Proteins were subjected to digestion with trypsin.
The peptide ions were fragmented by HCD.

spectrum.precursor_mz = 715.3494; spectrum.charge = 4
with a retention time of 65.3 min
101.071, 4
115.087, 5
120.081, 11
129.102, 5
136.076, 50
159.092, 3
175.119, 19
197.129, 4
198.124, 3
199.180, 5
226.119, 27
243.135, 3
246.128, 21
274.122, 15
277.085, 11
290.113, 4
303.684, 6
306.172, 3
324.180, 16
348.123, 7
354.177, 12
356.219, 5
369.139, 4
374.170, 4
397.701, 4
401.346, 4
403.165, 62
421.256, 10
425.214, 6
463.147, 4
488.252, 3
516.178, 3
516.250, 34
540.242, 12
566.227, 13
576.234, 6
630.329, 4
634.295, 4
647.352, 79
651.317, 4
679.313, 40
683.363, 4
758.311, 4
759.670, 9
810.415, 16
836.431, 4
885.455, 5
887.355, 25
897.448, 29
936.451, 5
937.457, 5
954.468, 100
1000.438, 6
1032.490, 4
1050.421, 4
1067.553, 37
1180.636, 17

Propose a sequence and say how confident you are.
C[Carbamidomethyl]LEIYPQQADAM[Oxidation]ELLLGSYPEFVR
Match confidence: 0.99
Close rivals: none

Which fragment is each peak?
Imm-Q	101.071
Imm-F	120.081
Imm-Y	136.076
y1	175.119
internal-PQ-CO	198.124
internal-PQ	226.119
internal-LE	243.135
a2	246.128
b2	274.122
internal-M[Oxidation]E	277.085
y5^2	324.180
internal-AM[Oxidation]E	348.123
internal-PQQ	354.177
internal-LEI	356.219
internal-PEF	374.170
b3	403.165
y3	421.256
internal-PQQA	425.214
internal-DAM[Oxidation]E	463.147
a4	488.252
b4	516.250
internal-PQQAD	540.242
y5-NH3	630.329
y5	647.352
a5	651.317
b5	679.313
y6	810.415
y7	897.448
y8-H2O	936.451
y8-H2O iso1	937.457
y8	954.468
b8	1032.490
y9	1067.553
y10	1180.636

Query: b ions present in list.
b2, b3, b4, b5 and b8.

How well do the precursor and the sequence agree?
By calculation the m/z is 715.3489, which means an error of +0.6 ppm.

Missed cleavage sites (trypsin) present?
None were missed.